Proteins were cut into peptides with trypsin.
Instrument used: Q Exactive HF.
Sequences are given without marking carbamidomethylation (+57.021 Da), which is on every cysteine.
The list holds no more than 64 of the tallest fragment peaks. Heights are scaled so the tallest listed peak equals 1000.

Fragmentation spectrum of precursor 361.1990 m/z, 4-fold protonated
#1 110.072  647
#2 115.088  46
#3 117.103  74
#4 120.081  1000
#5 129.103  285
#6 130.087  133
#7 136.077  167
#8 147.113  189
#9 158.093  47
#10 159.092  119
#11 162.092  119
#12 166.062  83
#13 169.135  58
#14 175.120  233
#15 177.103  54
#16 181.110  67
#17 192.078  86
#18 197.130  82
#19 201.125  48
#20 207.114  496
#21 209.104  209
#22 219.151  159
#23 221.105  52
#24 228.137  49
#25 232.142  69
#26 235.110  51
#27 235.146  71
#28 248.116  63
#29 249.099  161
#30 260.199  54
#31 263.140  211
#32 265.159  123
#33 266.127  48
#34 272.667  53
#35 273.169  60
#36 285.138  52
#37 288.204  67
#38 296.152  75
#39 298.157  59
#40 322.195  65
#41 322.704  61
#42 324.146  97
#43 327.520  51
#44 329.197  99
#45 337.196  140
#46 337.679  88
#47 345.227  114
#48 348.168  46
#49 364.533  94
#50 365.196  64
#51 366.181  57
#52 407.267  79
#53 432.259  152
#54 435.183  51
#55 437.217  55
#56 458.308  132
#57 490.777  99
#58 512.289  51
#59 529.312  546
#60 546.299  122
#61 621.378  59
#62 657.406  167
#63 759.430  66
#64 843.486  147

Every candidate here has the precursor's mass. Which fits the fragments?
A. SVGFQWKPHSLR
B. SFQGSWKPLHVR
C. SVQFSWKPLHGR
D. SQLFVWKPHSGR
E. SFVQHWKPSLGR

The answer is E, SFVQHWKPSLGR.

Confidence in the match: 99%
Annotated peaks:
- immonium H, 110.072
- immonium F, 120.081
- y1-NH3, 158.093
- immonium W, 159.092
- y1, 175.120
- SL internal, 201.125
- a2, 207.114
- VQ internal, 228.137
- y2, 232.142
- b2, 235.110
- y5^2, 265.159
- QH internal, 266.127
- HW-CO internal, 296.152
- HW internal, 324.146
- y8^3, 327.520
- y3, 345.227
- VQH internal, 365.196
- y4, 432.259
- y8^2, 490.777
- y5-NH3, 512.289
- y5, 529.312
- y9-NH3^2, 546.299
- y6, 657.406
- y7, 843.486